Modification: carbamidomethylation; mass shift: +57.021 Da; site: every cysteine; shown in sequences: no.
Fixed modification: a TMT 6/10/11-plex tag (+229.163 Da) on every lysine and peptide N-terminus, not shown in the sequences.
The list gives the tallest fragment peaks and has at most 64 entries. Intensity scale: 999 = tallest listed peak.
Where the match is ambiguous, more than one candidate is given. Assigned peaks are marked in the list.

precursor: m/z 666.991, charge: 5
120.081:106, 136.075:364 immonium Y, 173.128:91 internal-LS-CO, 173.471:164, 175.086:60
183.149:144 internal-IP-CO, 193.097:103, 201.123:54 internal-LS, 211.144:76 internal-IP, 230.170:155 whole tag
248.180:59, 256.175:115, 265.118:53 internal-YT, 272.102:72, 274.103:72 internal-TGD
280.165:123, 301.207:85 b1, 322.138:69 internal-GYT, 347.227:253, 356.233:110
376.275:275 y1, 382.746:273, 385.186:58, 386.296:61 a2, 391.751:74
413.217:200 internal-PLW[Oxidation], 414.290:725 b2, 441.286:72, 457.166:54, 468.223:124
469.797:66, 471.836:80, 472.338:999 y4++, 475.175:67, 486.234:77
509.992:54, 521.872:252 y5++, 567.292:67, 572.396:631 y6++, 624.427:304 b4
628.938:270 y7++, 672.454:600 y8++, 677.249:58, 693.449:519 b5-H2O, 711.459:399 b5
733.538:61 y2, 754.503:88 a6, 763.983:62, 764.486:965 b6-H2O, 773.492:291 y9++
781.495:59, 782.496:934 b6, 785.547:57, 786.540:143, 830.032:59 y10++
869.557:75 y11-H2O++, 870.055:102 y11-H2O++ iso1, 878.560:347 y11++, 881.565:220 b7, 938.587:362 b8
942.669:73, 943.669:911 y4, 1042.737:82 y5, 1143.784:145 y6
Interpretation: AIPLSAVGYTGDSNPLW[Oxidation]SITVPLKK
Probability: 0.90
Modifications: oxidation on W17
Chemical formula: C146[13C]12H255N32[15N]3O42
Theoretical neutral mass: 3329.9208 Da
Matched intensity: 80%
Backbone bonds with an ion: 17 of 24
From protein: Glucoamylase (CTHT_0002240, G0RZA2)
Neutral mass: 3329.919 Da

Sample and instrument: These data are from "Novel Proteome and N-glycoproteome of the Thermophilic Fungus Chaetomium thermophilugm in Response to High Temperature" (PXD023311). Organism of origin: Thermochaetoides thermophila. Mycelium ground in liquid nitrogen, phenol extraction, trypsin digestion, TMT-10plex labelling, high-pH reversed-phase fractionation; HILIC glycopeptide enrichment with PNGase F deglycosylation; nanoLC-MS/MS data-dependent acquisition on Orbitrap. Sample details: strain: CGMCC 3.17990; material: mycelium; medium: CCM medium; time: 3 days growth; temperature: 30, 50 and 55 °C mixed in one TMT set; fraction: 15. The digesting enzyme was trypsin. Mass spectrometer: Q Exactive Plus. Fragmentation method: HCD.